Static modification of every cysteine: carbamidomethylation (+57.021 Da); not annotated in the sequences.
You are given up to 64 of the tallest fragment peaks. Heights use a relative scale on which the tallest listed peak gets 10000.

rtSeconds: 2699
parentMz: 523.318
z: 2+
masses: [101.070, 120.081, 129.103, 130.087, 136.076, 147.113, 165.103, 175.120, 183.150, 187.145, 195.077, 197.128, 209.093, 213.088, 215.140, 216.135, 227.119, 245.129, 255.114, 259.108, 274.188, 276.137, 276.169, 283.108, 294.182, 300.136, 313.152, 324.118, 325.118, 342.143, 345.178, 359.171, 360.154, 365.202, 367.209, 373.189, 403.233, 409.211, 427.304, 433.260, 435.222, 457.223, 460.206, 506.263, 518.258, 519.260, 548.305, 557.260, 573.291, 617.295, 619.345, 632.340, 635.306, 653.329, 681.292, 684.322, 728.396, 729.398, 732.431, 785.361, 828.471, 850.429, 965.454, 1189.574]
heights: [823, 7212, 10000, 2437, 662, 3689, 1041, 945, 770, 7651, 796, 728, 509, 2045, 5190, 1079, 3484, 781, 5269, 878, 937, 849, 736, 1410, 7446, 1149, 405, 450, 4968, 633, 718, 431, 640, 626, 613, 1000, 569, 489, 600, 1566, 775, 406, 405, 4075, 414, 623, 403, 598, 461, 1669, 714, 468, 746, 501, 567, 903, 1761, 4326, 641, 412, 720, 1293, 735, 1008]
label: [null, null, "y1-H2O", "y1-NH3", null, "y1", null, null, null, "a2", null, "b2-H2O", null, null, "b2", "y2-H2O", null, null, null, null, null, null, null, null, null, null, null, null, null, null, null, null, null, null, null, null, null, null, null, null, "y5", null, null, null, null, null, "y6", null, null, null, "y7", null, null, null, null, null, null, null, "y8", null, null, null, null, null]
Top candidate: TLVLAIGGSSK
Confidence: 99%
Calculated mass: 1044.6179 Da | Bonds covered: 6 of 10 | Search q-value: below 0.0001 | Precursor neutral mass: 1044.621 Da
Looks chimeric with: NPFQLDSKEPDFK [z=3] - 294.182 = y2; 359.171 = b3; 409.211 = y3; 506.263 = y4; 635.306 = y5; 850.429 = y7

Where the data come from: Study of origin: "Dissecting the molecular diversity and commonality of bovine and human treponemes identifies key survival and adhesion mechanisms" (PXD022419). Conditions of this sample: material: cell pellet. Digested with trypsin. Mass spectrometer: Q Exactive.